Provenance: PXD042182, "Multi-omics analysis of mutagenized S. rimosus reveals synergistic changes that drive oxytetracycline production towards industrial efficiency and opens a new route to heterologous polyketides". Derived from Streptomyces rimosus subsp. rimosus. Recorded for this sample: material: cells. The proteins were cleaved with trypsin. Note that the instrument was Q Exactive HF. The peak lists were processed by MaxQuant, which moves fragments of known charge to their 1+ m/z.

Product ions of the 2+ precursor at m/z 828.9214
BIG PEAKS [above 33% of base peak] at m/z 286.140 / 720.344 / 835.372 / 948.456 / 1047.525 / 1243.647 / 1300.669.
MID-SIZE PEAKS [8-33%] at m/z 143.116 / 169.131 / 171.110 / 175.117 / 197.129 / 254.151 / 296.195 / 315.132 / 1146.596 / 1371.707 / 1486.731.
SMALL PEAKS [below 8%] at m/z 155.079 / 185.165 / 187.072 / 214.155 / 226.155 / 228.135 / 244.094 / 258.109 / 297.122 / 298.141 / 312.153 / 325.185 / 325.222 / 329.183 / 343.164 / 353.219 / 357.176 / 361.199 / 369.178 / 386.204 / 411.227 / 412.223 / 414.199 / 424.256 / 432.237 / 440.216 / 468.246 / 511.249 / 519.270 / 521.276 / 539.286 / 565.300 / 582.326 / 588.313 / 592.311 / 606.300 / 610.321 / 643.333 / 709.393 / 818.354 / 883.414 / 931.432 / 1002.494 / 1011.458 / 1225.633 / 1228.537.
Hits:
#1 VADAGPVVIDNSSAWR 99%
Mods: none
Precursor mass error: +0.9 ppm
Intensity explained: 84%
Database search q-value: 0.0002
Species: Streptomyces rimosus
Measured neutral mass: 1655.828 Da
Order not fixed by the main ion series: V1-A2
Assignments: y1 (175.117); y2 (361.199); y3 (432.237); y4 (519.270); y5 (606.300); y6 (720.344); y7 (835.372); y8 (948.456); y9 (1047.525); y10 (1146.596); y11 (1243.647); y12 (1300.669); y13 (1371.707); y14 (1486.731); b2 (171.110); b3 (286.140); b4 (357.176); b5 (414.199); b6 (511.249); b7 (610.321); b8 (709.393); y8-NH3 (931.432); y11-H2O (1225.633); b7-H2O (592.311); a2 (143.116); a4 (329.183); a5 (386.204); a7 (582.326); int(AD) (187.072); int(PV) (197.129); int(DAG) (244.094); int(GPV) (254.151); int(ADA) (258.109); int(ADAG) (315.132); int(AGPV) (325.185); int(IDN) (343.164); int(GPVV) (353.219)